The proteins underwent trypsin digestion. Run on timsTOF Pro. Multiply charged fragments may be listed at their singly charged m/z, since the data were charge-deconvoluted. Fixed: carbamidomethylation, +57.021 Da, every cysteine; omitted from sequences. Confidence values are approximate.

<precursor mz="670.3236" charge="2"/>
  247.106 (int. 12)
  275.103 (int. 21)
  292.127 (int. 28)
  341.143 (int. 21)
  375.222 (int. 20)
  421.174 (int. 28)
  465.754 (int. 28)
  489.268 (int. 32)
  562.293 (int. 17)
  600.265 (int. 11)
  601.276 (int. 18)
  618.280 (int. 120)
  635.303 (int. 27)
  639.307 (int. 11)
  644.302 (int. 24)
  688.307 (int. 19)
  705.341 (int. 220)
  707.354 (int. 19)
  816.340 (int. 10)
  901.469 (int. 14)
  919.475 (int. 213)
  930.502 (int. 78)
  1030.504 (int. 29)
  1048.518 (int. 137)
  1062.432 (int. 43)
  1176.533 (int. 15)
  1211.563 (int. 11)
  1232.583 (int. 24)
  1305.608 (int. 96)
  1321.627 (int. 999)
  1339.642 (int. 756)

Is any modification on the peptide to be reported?
Yes - hydroxyisobutyrylation on K4.

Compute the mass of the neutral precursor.
Applying (m/z − 1.00728) × 2 yields 1338.633 Da.

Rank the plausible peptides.
QYEK[+86.0368]SENDLK
Est. probability: 90%
Other possibilities: none close

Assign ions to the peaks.
parent: 1339.642
y(6): 705.341
y(7): 919.475
y(8): 1048.518
b(4)-NH3: 618.280
b(8)-H2O: 1062.432
y(4): 489.268
y(8)-H2O: 1030.504
b(3): 421.174
b(2): 292.127
b(4): 635.303
b(2)-NH3: 275.103
y(3): 375.222
y(6)-NH3: 688.307
y(5)-NH3: 601.276
y(7)-H2O: 901.469
y(9): 1211.563